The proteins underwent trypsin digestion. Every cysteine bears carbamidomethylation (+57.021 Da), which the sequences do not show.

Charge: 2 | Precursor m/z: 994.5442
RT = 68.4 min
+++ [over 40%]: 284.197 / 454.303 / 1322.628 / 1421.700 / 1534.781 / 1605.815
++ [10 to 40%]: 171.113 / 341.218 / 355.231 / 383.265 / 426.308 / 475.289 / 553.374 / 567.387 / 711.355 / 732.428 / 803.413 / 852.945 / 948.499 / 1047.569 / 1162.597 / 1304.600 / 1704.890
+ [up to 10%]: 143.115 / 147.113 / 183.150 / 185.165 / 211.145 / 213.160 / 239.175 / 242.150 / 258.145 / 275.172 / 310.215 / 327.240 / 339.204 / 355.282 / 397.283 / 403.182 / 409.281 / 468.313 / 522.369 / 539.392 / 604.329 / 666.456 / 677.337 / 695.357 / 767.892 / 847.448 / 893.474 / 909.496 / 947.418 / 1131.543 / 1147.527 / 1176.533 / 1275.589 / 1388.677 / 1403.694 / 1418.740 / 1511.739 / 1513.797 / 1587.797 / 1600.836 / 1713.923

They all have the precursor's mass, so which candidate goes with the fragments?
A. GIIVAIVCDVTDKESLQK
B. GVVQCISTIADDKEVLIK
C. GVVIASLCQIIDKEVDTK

Answer: A
The b and y ions that match come to 28 for A, 1 for B and 1 for C.

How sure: confident
Labelled peaks:
y1 147.113
b2 171.113
internal IV-CO 185.165
internal IV 213.160
internal LQ 242.150
y2-NH3 258.145
y2 275.172
b3 284.197
b4 383.265
internal IIVA 397.283
a5 426.308
b5 454.303
y4 475.289
a6 539.392
b6 567.387
y5 604.329
b7 666.456
y12 2+ 711.355
y6 732.428
y13 2+ 767.892
y14 2+ 803.413
y7 847.448
y15 2+ 852.945
y16 2+ 909.496
y8 948.499
y9 1047.569
y10 1162.597
y11 1322.628
y12-H2O 1403.694
y12 1421.700
b14 1513.797
y13 1534.781
y14-H2O 1587.797
b15 1600.836
y14 1605.815
y15 1704.890
b16 1713.923